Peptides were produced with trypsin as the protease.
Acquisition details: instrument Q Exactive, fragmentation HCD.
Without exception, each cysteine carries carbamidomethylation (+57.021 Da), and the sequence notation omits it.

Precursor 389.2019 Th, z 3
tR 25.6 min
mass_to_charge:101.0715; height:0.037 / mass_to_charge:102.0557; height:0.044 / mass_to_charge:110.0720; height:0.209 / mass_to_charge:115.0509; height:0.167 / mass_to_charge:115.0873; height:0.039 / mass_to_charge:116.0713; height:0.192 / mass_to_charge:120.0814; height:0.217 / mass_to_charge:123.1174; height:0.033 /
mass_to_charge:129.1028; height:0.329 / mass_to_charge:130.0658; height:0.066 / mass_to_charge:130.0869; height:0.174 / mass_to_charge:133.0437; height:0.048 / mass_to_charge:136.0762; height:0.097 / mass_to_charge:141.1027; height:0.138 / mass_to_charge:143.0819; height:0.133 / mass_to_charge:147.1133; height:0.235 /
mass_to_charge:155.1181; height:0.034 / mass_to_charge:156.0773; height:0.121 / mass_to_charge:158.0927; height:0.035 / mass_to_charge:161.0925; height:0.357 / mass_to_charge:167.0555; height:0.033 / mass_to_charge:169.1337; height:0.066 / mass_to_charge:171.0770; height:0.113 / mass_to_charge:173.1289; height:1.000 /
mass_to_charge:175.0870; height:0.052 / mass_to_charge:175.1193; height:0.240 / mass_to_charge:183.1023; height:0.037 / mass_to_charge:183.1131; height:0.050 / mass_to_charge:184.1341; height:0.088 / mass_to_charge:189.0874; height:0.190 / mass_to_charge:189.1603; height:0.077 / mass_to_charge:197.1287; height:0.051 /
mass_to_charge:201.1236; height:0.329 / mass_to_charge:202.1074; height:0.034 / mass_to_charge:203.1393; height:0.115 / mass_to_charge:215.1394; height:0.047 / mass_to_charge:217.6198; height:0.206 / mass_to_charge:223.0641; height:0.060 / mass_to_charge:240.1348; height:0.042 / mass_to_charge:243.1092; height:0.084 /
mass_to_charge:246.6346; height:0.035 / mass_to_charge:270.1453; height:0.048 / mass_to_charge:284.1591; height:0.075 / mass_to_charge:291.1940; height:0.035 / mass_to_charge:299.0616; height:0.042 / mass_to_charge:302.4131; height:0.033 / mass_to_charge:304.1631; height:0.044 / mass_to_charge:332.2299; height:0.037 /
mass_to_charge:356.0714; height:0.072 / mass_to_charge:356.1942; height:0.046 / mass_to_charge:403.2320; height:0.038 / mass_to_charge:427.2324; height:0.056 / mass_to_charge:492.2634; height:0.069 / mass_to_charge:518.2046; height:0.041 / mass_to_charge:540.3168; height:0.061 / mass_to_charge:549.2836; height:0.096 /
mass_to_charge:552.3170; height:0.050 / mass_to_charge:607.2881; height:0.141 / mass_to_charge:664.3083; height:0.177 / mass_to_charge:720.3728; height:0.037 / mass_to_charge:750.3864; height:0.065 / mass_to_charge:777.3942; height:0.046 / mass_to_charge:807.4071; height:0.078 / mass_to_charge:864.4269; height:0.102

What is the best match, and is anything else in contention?
TSLSLDCK[GG]K
Confidence in the match: 99%

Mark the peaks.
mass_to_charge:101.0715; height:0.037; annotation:unassigned / mass_to_charge:102.0557; height:0.044; annotation:unassigned / mass_to_charge:110.0720; height:0.209; annotation:unassigned / mass_to_charge:115.0509; height:0.167; annotation:unassigned / mass_to_charge:115.0873; height:0.039; annotation:unassigned / mass_to_charge:116.0713; height:0.192; annotation:unassigned / mass_to_charge:120.0814; height:0.217; annotation:unassigned / mass_to_charge:123.1174; height:0.033; annotation:unassigned /
mass_to_charge:129.1028; height:0.329; annotation:y1-18 / mass_to_charge:130.0658; height:0.066; annotation:unassigned / mass_to_charge:130.0869; height:0.174; annotation:y1-17 / mass_to_charge:133.0437; height:0.048; annotation:Imm-C(cam) / mass_to_charge:136.0762; height:0.097; annotation:unassigned / mass_to_charge:141.1027; height:0.138; annotation:unassigned / mass_to_charge:143.0819; height:0.133; annotation:unassigned / mass_to_charge:147.1133; height:0.235; annotation:y1 /
mass_to_charge:155.1181; height:0.034; annotation:unassigned / mass_to_charge:156.0773; height:0.121; annotation:unassigned / mass_to_charge:158.0927; height:0.035; annotation:unassigned / mass_to_charge:161.0925; height:0.357; annotation:a2 / mass_to_charge:167.0555; height:0.033; annotation:unassigned / mass_to_charge:169.1337; height:0.066; annotation:unassigned / mass_to_charge:171.0770; height:0.113; annotation:b2-18 / mass_to_charge:173.1289; height:1.000; annotation:unassigned /
mass_to_charge:175.0870; height:0.052; annotation:unassigned / mass_to_charge:175.1193; height:0.240; annotation:unassigned / mass_to_charge:183.1023; height:0.037; annotation:unassigned / mass_to_charge:183.1131; height:0.050; annotation:unassigned / mass_to_charge:184.1341; height:0.088; annotation:unassigned / mass_to_charge:189.0874; height:0.190; annotation:b2 / mass_to_charge:189.1603; height:0.077; annotation:unassigned / mass_to_charge:197.1287; height:0.051; annotation:unassigned /
mass_to_charge:201.1236; height:0.329; annotation:unassigned / mass_to_charge:202.1074; height:0.034; annotation:unassigned / mass_to_charge:203.1393; height:0.115; annotation:unassigned / mass_to_charge:215.1394; height:0.047; annotation:unassigned / mass_to_charge:217.6198; height:0.206; annotation:unassigned / mass_to_charge:223.0641; height:0.060; annotation:unassigned / mass_to_charge:240.1348; height:0.042; annotation:unassigned / mass_to_charge:243.1092; height:0.084; annotation:unassigned /
mass_to_charge:246.6346; height:0.035; annotation:unassigned / mass_to_charge:270.1453; height:0.048; annotation:unassigned / mass_to_charge:284.1591; height:0.075; annotation:b3-18 / mass_to_charge:291.1940; height:0.035; annotation:unassigned / mass_to_charge:299.0616; height:0.042; annotation:unassigned / mass_to_charge:302.4131; height:0.033; annotation:unassigned / mass_to_charge:304.1631; height:0.044; annotation:unassigned / mass_to_charge:332.2299; height:0.037; annotation:unassigned /
mass_to_charge:356.0714; height:0.072; annotation:unassigned / mass_to_charge:356.1942; height:0.046; annotation:unassigned / mass_to_charge:403.2320; height:0.038; annotation:unassigned / mass_to_charge:427.2324; height:0.056; annotation:unassigned / mass_to_charge:492.2634; height:0.069; annotation:unassigned / mass_to_charge:518.2046; height:0.041; annotation:internal DCK[GG] / mass_to_charge:540.3168; height:0.061; annotation:unassigned / mass_to_charge:549.2836; height:0.096; annotation:y3 /
mass_to_charge:552.3170; height:0.050; annotation:unassigned / mass_to_charge:607.2881; height:0.141; annotation:unassigned / mass_to_charge:664.3083; height:0.177; annotation:y4 / mass_to_charge:720.3728; height:0.037; annotation:unassigned / mass_to_charge:750.3864; height:0.065; annotation:unassigned / mass_to_charge:777.3942; height:0.046; annotation:y5 / mass_to_charge:807.4071; height:0.078; annotation:unassigned / mass_to_charge:864.4269; height:0.102; annotation:y6

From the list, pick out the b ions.
b2.

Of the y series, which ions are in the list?
y1, y3, y4, y5 and y6.